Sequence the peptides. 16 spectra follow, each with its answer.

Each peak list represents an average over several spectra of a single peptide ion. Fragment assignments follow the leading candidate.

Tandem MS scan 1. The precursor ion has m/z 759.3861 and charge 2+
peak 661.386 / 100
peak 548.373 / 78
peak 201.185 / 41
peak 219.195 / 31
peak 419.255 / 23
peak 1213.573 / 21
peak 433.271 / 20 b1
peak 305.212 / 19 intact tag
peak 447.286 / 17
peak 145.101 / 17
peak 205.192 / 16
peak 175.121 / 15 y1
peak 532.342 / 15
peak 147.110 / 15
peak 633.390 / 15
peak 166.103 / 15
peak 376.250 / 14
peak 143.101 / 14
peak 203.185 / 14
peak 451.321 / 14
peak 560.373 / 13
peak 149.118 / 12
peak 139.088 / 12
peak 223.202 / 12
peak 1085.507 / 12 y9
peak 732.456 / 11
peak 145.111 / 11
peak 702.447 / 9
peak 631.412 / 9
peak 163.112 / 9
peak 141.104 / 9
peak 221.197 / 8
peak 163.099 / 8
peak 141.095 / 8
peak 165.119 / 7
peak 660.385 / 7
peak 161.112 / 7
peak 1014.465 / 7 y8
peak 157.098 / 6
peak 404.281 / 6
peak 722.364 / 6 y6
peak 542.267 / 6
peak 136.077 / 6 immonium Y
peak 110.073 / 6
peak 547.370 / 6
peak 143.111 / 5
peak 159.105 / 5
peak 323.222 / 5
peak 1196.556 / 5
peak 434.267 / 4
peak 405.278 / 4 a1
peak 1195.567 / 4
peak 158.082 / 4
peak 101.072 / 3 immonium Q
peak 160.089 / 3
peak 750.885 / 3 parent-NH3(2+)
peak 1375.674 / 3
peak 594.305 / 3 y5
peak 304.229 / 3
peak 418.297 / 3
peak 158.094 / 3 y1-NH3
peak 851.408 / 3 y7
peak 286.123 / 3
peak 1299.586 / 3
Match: [iTRAQ8plex]-QAYEQGFSQR
Match confidence: 90%
Calculated monoisotopic mass: 1516.7577 Da
Cleavages seen: 6 of 9
From protein: G/U mismatch-specific DNA glycosylase (mug, P0A9H1)

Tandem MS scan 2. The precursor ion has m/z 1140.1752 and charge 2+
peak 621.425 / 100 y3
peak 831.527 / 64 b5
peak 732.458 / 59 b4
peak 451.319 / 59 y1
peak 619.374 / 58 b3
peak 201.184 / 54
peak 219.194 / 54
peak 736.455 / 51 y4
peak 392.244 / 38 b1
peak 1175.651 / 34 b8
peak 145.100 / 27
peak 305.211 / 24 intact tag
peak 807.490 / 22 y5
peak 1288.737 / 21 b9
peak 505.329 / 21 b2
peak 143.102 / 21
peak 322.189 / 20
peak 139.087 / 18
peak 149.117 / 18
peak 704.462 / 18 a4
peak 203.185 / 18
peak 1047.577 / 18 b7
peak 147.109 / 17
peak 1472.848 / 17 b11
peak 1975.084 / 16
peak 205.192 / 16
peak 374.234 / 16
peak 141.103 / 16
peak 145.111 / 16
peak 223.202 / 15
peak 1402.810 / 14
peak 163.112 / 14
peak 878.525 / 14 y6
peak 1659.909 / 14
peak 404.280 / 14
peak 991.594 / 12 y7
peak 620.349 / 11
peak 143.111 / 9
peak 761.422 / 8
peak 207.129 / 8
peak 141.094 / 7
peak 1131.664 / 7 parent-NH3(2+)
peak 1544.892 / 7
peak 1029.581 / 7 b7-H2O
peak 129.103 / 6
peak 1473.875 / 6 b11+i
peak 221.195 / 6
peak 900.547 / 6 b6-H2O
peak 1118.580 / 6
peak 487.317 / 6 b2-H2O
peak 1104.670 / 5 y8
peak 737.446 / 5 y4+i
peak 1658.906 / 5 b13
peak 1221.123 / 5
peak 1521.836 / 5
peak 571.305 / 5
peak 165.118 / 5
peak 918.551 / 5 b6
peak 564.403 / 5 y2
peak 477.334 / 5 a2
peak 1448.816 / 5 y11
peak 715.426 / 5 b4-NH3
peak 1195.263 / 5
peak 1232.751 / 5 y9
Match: [iTRAQ8plex]-SLNLVSEQLLAAN[Deamidated]GLK[iTRAQ8plex]
Match confidence: 99%
Calculated monoisotopic mass: 2278.3358 Da
Cleavages seen: 15 of 15
From protein: Metalloprotease TldD (tldD, P0AGG8)

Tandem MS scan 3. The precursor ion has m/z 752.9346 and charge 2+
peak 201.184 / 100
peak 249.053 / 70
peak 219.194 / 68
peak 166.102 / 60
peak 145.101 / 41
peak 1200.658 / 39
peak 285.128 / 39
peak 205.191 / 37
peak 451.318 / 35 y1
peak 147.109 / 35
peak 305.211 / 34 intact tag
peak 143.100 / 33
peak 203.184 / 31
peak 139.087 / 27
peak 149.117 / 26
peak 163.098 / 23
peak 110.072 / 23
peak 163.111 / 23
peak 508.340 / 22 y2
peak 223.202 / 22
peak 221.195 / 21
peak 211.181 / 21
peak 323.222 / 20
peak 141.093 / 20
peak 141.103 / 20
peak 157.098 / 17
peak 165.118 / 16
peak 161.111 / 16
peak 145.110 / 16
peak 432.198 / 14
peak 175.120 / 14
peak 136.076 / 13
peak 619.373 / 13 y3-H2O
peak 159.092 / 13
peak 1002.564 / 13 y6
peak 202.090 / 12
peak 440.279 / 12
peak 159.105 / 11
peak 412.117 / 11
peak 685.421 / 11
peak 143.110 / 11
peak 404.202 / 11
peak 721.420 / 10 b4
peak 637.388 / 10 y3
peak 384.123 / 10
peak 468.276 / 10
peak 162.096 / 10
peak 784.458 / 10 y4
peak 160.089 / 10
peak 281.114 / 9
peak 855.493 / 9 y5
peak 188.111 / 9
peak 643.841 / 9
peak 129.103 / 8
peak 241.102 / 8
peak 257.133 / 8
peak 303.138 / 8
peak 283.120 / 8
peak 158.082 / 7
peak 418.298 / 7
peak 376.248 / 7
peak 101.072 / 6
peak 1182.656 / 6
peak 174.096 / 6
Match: [iTRAQ8plex]-PTFAFEGK[iTRAQ8plex]
Match confidence: 90%
Calculated monoisotopic mass: 1503.8547 Da
Cleavages seen: 6 of 7
From protein: Ribonuclease E (rne, P21513)

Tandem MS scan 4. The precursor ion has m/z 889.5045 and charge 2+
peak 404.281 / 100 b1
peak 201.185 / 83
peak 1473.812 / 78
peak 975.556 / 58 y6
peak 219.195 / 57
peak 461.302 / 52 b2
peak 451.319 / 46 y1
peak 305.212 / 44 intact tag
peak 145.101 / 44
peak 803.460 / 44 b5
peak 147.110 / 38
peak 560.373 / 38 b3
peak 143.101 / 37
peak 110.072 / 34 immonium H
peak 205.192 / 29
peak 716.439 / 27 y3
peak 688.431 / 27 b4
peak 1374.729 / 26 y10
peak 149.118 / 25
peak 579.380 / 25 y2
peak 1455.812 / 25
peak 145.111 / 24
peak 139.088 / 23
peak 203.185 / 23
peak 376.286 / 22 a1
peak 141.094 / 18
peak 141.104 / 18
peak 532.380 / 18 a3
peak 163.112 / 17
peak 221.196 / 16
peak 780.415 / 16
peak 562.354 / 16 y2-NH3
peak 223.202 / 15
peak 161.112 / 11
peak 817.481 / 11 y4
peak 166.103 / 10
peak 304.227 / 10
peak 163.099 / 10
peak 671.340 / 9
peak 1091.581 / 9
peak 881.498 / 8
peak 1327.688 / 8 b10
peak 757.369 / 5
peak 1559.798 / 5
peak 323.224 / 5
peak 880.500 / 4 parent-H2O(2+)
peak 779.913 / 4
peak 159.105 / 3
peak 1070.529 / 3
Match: [iTRAQ8plex]-VGVQN[Deamidated]GTTHQK[iTRAQ8plex]
Match confidence: 99%
Calculated monoisotopic mass: 1776.9944 Da
Cleavages seen: 9 of 10
From protein: Putative ABC transporter arginine-binding protein 2 (artI, P30859)

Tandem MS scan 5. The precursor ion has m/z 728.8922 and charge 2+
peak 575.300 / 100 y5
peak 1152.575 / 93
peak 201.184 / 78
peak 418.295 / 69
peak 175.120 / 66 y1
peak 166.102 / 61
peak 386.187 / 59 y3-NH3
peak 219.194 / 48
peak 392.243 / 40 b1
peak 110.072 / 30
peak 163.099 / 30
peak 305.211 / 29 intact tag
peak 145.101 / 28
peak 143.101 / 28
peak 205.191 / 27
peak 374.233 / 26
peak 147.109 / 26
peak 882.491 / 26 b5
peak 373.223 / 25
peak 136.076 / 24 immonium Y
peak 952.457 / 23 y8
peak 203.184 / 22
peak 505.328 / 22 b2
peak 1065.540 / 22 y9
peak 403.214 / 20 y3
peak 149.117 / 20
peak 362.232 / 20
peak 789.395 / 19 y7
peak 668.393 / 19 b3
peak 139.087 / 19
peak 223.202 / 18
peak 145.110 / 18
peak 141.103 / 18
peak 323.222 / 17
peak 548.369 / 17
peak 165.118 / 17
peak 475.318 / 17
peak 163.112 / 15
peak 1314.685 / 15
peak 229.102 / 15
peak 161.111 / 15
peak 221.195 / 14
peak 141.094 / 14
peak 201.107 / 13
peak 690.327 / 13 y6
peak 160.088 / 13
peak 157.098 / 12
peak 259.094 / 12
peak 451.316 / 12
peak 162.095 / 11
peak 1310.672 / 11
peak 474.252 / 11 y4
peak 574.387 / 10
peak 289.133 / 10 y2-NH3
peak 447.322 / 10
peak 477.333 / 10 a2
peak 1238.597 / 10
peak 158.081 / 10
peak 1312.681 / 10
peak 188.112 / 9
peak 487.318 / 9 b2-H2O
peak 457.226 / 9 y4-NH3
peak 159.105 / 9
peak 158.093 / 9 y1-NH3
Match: [iTRAQ8plex]-SLYVDTAPMR
Match confidence: 99%
Calculated monoisotopic mass: 1455.7699 Da
Cleavages seen: 8 of 9
From protein: PhoH-like protein (ybeZ, P0A9K3)

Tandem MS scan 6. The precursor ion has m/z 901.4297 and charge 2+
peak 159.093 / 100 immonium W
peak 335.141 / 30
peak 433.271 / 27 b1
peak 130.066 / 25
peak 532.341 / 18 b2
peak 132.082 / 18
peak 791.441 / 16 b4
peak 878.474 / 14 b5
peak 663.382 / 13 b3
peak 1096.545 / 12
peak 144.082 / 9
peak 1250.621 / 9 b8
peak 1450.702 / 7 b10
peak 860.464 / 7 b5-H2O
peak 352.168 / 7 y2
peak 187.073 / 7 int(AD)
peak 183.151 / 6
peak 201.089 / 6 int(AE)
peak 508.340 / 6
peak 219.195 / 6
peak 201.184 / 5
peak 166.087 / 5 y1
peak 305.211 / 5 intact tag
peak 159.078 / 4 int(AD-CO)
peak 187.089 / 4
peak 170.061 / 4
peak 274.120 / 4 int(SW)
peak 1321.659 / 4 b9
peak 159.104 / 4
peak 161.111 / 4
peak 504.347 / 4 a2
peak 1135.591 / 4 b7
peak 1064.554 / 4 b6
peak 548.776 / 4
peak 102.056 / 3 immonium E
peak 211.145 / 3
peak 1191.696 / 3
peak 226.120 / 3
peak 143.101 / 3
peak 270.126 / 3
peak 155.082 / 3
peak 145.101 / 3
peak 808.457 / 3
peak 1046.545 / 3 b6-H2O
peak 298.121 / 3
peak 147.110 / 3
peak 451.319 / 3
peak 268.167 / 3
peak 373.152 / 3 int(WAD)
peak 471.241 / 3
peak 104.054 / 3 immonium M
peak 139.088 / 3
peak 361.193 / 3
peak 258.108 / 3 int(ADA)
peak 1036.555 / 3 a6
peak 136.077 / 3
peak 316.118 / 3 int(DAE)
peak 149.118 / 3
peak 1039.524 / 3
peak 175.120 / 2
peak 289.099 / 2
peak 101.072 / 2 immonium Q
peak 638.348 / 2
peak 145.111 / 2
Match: [iTRAQ8plex]-QVMQSWADAEWF
Match confidence: 99%
Calculated monoisotopic mass: 1800.8448 Da
Cleavages seen: 11 of 11
From protein: Aconitate hydratase B (acnB, P36683)

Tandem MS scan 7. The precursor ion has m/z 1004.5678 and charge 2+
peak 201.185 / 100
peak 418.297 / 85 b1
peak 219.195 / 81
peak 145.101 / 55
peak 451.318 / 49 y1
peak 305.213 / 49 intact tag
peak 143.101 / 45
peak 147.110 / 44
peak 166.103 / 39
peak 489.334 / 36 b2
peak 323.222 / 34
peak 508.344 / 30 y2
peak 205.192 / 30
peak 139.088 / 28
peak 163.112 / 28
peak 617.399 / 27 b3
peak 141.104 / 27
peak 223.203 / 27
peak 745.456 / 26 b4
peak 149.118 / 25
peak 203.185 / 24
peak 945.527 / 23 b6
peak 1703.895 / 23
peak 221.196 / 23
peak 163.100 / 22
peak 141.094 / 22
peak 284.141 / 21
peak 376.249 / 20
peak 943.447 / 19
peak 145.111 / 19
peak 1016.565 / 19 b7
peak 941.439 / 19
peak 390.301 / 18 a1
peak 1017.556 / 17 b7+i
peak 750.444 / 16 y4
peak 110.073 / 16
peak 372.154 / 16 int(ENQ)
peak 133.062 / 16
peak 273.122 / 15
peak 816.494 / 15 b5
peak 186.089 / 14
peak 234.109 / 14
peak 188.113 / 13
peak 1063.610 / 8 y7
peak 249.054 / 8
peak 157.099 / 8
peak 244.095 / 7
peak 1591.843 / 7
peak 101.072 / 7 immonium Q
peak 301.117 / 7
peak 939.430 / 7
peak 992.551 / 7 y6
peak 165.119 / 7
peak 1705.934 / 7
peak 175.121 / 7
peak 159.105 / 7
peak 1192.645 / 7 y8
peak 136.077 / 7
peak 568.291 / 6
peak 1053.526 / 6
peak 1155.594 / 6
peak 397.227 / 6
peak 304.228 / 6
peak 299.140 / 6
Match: [iTRAQ8plex]-LAQQAEALENQGK[iTRAQ8plex]
Match confidence: 99%
Calculated monoisotopic mass: 2007.1210 Da
Cleavages seen: 10 of 12
From protein: Cellulose synthase operon protein C (bcsC, P37650)

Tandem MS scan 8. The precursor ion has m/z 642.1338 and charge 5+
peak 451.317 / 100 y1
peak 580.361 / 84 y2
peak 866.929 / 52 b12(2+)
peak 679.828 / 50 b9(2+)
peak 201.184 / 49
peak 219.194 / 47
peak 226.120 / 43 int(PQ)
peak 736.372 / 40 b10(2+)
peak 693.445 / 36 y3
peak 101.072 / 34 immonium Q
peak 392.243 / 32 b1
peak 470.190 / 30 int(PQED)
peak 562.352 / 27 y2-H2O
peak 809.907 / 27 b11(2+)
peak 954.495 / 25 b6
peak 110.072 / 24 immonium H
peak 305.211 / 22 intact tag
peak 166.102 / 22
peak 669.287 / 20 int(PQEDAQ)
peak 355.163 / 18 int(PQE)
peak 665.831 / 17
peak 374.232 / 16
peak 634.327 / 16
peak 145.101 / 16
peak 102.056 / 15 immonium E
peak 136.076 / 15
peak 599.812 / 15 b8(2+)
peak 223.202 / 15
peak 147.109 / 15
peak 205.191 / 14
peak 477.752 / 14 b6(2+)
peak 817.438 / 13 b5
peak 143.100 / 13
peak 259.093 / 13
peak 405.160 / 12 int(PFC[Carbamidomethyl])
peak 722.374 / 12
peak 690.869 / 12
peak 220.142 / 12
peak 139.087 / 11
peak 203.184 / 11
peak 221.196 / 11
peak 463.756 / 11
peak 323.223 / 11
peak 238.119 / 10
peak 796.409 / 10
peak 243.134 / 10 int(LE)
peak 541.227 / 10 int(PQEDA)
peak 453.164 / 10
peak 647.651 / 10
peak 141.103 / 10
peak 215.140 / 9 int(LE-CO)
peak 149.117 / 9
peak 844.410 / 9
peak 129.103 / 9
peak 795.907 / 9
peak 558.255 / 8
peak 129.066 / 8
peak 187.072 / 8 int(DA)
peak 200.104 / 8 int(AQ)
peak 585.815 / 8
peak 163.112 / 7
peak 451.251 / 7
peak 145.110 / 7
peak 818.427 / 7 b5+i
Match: [iTRAQ8plex]-SPVNDHPFC[Carbamidomethyl]LFNPQEDAQILEK[iTRAQ8plex]
Match confidence: 99%
Calculated monoisotopic mass: 3205.6328 Da
Cleavages seen: 11 of 21
From protein: Serine/threonine kinase YeaG (yeaG, P0ACY3)

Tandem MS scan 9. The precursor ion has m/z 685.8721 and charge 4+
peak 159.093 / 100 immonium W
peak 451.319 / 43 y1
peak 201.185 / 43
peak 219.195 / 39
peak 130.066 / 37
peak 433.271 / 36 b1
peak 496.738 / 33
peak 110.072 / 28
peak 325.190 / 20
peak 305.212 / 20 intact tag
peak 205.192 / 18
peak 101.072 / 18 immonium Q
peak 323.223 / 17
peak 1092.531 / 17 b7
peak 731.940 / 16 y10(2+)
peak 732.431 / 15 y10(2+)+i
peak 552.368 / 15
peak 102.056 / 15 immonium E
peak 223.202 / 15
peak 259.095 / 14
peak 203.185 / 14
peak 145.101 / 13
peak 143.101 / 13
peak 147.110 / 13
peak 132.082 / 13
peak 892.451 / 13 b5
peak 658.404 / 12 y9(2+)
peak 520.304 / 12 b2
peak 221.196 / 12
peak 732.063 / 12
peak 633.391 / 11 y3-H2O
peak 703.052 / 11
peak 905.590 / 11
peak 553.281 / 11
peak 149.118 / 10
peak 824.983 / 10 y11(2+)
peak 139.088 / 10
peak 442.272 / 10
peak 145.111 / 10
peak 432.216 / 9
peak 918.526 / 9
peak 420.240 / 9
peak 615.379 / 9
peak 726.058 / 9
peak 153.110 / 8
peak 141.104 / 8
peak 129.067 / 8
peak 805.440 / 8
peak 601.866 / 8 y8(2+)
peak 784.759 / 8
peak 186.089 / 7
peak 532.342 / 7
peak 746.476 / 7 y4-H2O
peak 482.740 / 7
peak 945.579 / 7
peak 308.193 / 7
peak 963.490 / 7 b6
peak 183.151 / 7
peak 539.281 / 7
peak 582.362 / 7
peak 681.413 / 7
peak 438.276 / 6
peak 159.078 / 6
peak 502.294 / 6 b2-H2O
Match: [iTRAQ8plex]-QSWADAEWFLNRPALAEK[iTRAQ8plex]
Match confidence: 99%
Calculated monoisotopic mass: 2739.4594 Da
Cleavages seen: 9 of 17
From protein: Aconitate hydratase B (acnB, P36683)

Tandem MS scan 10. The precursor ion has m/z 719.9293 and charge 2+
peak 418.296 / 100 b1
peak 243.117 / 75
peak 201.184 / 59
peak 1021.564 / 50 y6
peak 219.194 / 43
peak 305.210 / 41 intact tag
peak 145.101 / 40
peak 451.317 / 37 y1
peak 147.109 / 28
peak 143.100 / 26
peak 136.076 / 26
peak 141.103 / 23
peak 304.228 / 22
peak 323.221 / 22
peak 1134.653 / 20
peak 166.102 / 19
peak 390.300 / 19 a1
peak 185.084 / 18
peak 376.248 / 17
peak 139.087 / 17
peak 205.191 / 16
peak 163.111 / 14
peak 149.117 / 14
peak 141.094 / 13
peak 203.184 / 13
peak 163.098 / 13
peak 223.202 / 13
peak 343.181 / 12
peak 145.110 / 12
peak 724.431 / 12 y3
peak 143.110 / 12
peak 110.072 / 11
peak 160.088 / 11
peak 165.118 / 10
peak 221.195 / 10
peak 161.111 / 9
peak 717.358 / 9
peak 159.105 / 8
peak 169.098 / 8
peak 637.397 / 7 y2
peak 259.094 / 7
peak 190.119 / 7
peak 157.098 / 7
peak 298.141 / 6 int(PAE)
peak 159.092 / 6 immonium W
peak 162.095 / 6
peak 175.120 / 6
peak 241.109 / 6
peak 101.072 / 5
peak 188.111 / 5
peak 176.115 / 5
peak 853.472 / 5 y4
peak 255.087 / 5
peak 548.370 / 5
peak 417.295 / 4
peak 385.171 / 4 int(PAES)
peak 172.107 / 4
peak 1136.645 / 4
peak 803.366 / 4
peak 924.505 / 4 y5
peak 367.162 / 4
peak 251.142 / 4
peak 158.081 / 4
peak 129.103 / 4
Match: [iTRAQ8plex]-LPAESWK[iTRAQ8plex]
Match confidence: 99%
Calculated monoisotopic mass: 1437.8441 Da
Cleavages seen: 6 of 6

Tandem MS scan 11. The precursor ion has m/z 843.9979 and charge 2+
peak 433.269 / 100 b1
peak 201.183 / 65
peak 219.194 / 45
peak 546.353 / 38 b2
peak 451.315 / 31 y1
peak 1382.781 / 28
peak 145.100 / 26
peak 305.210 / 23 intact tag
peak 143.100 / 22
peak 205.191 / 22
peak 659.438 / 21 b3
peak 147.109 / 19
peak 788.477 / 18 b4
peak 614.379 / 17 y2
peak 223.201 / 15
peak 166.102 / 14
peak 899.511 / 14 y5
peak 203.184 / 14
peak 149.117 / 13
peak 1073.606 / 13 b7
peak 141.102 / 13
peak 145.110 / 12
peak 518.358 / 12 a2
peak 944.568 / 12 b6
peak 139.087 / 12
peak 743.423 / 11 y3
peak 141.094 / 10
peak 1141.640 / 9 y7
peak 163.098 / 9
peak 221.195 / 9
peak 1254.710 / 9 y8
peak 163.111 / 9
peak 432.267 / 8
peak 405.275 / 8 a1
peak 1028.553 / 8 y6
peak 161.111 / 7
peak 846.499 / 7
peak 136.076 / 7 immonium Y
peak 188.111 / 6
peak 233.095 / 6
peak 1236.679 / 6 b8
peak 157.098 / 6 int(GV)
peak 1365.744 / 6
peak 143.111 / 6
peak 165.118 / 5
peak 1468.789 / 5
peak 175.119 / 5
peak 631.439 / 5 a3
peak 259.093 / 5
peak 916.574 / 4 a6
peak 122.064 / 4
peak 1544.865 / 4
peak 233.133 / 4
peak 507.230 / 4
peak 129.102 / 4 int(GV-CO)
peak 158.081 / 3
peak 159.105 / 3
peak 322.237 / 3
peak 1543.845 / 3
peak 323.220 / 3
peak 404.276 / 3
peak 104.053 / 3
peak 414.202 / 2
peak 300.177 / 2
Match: [iTRAQ8plex]-QILEGVEYK[iTRAQ8plex]
Match confidence: 99%
Calculated monoisotopic mass: 1685.9813 Da
Cleavages seen: 7 of 8
From protein: HTH-type transcriptional regulator KdgR (kdgR, P76268)

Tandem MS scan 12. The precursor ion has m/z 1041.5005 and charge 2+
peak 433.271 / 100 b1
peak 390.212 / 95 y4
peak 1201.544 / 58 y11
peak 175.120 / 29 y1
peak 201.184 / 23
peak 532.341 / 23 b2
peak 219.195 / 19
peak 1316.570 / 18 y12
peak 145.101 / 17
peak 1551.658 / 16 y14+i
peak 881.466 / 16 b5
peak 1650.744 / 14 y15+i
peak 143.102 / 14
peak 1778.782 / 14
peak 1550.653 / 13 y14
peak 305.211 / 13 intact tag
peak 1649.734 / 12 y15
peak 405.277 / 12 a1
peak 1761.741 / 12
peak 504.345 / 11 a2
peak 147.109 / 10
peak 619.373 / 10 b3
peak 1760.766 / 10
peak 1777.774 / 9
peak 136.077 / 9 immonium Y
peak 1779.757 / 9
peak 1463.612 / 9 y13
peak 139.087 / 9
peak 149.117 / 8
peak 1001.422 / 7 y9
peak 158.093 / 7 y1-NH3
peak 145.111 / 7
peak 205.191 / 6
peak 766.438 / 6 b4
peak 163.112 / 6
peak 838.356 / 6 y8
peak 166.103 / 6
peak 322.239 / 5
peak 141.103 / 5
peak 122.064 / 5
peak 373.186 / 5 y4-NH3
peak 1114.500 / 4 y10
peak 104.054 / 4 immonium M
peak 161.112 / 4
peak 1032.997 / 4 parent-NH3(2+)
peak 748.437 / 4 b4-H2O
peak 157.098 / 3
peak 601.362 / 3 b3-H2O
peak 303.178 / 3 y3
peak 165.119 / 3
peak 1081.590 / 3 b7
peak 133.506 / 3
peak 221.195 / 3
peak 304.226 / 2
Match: [iTRAQ8plex]-QVSFN[Deamidated]SIYMMADSGAR
Match confidence: 99%
Calculated monoisotopic mass: 2080.9865 Da
Cleavages seen: 11 of 15
From protein: DNA-directed RNA polymerase subunit beta' (rpoC, P0A8T7)

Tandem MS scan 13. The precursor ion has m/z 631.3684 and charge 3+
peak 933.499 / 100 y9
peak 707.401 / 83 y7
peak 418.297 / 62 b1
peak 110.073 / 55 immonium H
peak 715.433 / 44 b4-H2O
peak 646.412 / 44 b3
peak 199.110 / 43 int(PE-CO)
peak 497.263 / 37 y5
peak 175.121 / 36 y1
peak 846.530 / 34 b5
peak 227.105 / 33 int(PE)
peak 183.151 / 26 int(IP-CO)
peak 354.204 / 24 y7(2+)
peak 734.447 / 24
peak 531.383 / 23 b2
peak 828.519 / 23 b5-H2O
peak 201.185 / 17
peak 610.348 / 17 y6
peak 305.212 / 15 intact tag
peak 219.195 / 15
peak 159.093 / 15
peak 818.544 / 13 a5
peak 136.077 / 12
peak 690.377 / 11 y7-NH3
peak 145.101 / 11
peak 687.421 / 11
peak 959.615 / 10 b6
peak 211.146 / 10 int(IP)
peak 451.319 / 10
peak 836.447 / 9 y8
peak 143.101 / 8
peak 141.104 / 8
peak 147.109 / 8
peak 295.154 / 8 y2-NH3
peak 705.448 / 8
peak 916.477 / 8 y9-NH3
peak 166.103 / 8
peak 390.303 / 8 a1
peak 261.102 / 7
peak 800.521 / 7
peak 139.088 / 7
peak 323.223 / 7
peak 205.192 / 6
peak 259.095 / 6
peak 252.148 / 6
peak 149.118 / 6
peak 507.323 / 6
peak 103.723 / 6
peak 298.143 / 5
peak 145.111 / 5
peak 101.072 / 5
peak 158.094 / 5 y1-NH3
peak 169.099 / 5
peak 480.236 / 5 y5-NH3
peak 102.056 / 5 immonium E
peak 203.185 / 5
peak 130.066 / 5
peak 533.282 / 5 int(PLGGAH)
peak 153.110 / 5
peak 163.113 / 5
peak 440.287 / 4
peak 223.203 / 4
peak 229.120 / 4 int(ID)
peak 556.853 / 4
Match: [iTRAQ8plex]-LIDSIIPEPLGGAHR
Match confidence: 99%
Calculated monoisotopic mass: 1891.0834 Da
Cleavages seen: 10 of 14
From protein: Acetyl-coenzyme A carboxylase carboxyl transferase subunit alpha (accA, P0ABD5)

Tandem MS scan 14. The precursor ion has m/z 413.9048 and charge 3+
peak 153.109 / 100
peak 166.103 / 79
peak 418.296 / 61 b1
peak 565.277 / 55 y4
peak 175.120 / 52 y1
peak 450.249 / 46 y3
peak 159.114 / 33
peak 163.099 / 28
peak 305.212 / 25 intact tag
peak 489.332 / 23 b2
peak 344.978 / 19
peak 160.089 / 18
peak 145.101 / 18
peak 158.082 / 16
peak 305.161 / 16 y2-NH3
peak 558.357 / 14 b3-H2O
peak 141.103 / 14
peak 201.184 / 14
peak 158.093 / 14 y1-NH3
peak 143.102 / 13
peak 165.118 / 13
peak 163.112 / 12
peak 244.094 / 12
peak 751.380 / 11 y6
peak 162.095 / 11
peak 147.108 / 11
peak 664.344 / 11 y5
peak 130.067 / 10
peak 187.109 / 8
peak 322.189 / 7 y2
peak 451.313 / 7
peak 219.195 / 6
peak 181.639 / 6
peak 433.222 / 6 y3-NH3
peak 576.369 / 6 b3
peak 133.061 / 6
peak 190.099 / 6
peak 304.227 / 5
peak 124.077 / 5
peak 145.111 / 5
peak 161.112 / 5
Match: [iTRAQ8plex]-LASVDQFR
Match confidence: 99%
Calculated monoisotopic mass: 1238.6926 Da
Cleavages seen: 7 of 7
From protein: Energy-dependent translational throttle protein EttA (ettA, P0A9W3)

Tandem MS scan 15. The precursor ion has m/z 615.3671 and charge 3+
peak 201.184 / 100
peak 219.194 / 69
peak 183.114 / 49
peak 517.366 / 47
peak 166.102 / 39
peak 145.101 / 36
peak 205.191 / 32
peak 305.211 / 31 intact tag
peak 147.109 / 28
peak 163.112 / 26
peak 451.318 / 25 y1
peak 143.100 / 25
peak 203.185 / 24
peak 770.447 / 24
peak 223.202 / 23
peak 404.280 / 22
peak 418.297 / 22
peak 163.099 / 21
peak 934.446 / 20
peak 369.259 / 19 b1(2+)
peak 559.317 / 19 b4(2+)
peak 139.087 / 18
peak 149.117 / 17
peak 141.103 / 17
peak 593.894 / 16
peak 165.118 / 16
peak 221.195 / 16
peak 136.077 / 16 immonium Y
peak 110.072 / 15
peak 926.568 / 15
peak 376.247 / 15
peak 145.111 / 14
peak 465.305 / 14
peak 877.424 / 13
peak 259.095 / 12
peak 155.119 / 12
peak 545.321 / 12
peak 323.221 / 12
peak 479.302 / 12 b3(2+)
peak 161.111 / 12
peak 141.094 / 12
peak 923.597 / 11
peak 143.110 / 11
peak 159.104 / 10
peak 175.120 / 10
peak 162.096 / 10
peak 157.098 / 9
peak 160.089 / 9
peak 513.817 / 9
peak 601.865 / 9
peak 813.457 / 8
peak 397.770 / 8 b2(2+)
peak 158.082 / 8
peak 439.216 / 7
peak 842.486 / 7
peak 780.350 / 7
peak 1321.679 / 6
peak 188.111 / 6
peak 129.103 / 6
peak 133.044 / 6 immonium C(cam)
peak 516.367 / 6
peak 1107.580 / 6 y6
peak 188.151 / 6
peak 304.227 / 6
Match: [iTRAQ8plex]-K[iTRAQ8plex]GYC[Carbamidomethyl]LYK[iTRAQ8plex]
Match confidence: 90%
Calculated monoisotopic mass: 1843.0794 Da
Cleavages seen: 5 of 6
From protein: Hydrogenase-1 small chain (hyaA, P69739)

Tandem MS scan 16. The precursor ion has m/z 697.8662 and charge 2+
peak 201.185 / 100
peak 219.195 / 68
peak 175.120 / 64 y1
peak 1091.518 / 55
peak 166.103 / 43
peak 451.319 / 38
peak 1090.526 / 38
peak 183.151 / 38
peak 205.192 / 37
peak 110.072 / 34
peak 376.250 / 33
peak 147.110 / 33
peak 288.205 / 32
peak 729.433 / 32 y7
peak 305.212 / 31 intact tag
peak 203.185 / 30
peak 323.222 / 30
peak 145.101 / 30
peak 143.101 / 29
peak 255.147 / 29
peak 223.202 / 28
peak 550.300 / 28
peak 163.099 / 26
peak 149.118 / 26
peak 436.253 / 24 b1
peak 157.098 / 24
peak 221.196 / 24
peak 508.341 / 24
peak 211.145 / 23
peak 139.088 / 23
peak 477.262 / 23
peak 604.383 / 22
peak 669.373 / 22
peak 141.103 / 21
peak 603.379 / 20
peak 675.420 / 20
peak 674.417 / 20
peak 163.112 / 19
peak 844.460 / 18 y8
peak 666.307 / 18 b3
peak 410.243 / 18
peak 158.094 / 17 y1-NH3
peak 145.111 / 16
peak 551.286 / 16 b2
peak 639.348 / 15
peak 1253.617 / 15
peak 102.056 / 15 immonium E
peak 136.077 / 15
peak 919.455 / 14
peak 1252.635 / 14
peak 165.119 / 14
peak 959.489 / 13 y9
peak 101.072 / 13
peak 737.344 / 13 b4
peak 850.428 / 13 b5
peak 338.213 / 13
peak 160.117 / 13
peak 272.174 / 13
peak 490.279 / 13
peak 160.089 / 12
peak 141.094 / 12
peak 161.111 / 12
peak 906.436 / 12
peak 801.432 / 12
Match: [iTRAQ8plex]-MDDALLAGER
Match confidence: 90%
Calculated monoisotopic mass: 1393.7178 Da
Cleavages seen: 6 of 9
From protein: Glutamate/aspartate import solute-binding protein (gltI, P37902)

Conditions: Species of origin: Escherichia coli. The data were collected using HCD fragmentation.